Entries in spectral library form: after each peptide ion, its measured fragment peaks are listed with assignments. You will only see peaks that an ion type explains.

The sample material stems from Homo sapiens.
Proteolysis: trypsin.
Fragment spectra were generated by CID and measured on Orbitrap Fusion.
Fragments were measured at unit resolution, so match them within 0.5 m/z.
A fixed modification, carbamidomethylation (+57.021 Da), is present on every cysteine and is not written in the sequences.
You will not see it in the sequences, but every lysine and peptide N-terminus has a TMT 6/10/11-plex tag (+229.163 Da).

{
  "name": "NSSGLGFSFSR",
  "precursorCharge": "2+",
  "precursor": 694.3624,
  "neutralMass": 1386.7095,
  "ions": {"344.26": [15.41, "b1"],"431.31": [7.98, "b2"],"518.20": [9.33, "b3"],"575.15": [21.77, "b4"],"670.35": [17.21, "b5-18"],"682.33": [10.25, "y6-18"],"685.62": [100.00, "prec-18^2"],"700.26": [9.69, "y6"],"745.29": [24.88, "b6"],"813.37": [7.95, "y7"],"864.43": [11.13, "a7"],"870.49": [18.60, "y8"],"892.43": [30.76, "b7"],"957.37": [19.90, "y9"],"961.26": [12.10, "b8-18"],"979.24": [18.53, "b8"],"1044.52": [34.13, "y10"]}
}
ID confidence: 0.99

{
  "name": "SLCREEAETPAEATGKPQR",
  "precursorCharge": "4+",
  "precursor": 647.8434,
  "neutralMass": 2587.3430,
  "ions": {"400.31": [11.19, "y3"],"494.16": [100.00, "y7^2"],"503.17": [36.77, "b6^2"],"590.29": [7.02, "b3"],"602.87": [49.90, "b8^2"],"693.16": [37.04, "y11^2 or b10-18^2"],"730.57": [71.79, "b16^3"],"793.17": [50.20, "y13^2 or b12-18^2"],"802.34": [80.18, "b12^2"]}
}
ID confidence: 0.99